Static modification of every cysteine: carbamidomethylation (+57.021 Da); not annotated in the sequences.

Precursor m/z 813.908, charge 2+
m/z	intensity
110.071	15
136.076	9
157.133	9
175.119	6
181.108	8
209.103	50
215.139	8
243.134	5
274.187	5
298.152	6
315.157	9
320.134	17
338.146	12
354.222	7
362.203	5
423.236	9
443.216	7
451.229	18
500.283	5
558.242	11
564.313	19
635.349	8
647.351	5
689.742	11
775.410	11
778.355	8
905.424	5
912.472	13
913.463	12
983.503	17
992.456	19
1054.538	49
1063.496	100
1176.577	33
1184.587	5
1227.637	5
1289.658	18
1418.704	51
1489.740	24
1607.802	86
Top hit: HAELIASTFVDQCK(+8.01)
Match confidence: 0.99
PTMs: a heavy SILAC label on K14; Molecular formula: C64[13C]6H111N17[15N]2O23S; Backbone bonds with an ion: 10 of 13; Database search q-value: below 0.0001; Source protein: Ataxin-10 (ATXN10, Q9UBB4); Species: Homo sapiens; Observed mass: 1625.801 Da; Stretches of unproven order: T8-V10, C13-K14
Explained peaks:
- 315.157: y2
- 443.216: y3
- 558.242: y4
- 905.424: y7
- 992.456: y8
- 1063.496: y9
- 1176.577: y10
- 1289.658: y11
- 1418.704: y12
- 1489.740: y13
- 209.103: b2
- 338.146: b3
- 451.229: b4
- 564.313: b5
- 635.349: b6
- 1184.587: b11
- 320.134: b3-H2O
- 181.108: a2
- 423.236: a4
- 215.139: int EL-CO
- 243.134: int EL
- 110.071: Imm-H

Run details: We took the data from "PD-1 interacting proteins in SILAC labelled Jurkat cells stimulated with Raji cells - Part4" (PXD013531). Derived from Homo sapiens. Digested with trypsin. The peptides were measured on Orbitrap Fusion Lumos. Charge deconvolution was applied to those fragments whose charge was readable.